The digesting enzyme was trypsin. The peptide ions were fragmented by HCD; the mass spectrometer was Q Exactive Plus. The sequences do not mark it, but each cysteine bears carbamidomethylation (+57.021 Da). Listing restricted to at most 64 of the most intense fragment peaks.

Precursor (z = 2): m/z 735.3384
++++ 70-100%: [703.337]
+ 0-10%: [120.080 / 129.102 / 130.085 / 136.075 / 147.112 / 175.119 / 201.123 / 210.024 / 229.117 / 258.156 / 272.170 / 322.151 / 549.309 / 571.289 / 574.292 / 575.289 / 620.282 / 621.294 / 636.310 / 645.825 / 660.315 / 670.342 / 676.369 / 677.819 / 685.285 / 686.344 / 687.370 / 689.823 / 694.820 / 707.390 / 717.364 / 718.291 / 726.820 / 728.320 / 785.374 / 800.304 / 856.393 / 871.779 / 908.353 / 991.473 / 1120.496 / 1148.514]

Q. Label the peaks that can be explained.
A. {"175.12": "y1", "322.15": "y2", "685.29": "y5", "800.30": "y6", "677.82": "y11^2", "229.12": "b2", "670.34": "b6", "785.37": "b7", "1148.51": "b10", "258.16": "y2-CH4SO", "621.29": "y5-CH4SO", "645.83": "y11-CH4SO^2", "201.12": "a2", "703.34": "prec-CH4SO^2", "726.82": "prec-NH3^2", "136.08": "imm. Y"}

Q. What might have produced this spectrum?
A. DILRGDDAYEM(+15.99)R
Assignment confidence: 99%